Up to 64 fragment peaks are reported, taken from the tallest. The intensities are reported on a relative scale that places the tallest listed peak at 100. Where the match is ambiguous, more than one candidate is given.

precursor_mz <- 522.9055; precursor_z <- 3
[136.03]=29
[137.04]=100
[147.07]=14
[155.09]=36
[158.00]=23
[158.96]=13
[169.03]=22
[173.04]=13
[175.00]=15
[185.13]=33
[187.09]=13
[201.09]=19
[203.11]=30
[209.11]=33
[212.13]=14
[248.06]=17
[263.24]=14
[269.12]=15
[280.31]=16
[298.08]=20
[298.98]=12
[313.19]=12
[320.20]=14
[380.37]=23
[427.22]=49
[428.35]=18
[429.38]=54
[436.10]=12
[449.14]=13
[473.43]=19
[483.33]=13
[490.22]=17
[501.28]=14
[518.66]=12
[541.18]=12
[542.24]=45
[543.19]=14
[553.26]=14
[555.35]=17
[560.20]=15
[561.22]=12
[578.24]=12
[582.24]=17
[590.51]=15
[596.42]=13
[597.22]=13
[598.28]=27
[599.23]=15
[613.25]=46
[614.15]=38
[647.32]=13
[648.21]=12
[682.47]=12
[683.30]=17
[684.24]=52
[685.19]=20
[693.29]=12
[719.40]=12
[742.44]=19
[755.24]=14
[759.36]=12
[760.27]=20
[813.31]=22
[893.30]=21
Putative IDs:
- AGAPAEEGAEAADNQR(+10.01), 99%
Formula: C55[13C]6H97N17[15N]4O27
Backbone bonds with an ion: 7 of 15
Species: Homo sapiens
Measured neutral mass: 1565.695 Da
Order not fixed by the main ion series: A1-G8, E10-A11
Annotation: [(185.13, "y1"), (313.19, "y2"), (427.22, "y3"), (542.24, "y4"), (613.25, "y5"), (813.31, "y7"), (683.30, "b8"), (269.12, "a4"), (598.28, "a7"), (684.24, "y6 or y13++"), (428.35, "y3 iso1"), (543.19, "y4 iso1")]

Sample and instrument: The sample originates from Homo sapiens. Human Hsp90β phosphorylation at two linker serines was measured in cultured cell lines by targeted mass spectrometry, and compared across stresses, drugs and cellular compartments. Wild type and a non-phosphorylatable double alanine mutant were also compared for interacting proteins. Instrument used: Orbitrap Fusion. Expect fragment mass errors of up to 0.5 m/z.